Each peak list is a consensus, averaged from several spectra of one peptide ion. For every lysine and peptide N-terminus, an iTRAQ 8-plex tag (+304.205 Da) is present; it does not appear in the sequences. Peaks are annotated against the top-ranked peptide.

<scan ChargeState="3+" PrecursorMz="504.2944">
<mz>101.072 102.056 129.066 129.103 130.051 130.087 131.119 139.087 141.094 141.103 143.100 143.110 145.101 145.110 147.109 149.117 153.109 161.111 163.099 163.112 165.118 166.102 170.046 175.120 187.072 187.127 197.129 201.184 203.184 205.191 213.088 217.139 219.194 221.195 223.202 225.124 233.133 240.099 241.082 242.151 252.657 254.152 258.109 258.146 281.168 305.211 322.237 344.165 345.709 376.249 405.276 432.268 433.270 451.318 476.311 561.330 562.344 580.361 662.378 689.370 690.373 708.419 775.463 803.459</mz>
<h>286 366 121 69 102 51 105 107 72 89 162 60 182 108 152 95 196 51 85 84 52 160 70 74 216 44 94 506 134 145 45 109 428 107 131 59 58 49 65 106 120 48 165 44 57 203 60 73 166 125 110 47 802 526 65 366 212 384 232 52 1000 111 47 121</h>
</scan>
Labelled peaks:
y1	451.32
y2	580.36
y3	708.42
b1	433.27
b3	561.33
b4	690.37
b5	803.46
y2-H2O	562.34
y3-H2O^2+	345.71
a1	405.28
a2	476.31
a4	662.38
a5	775.46
internal-AGE-H2O	240.10
internal-AGE	258.11
Imm-Q	101.07
Imm-E	102.06
tag ion	305.21
Call: QAGELQEK
Estimated confidence: 99%
PTMs: only the fixed ones
Chemical formula: C51[13C]14H111N17[15N]2O21
Intensity explained: 50%

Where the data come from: In terms of species, the sample is from Escherichia coli. Fragmentation type: HCD.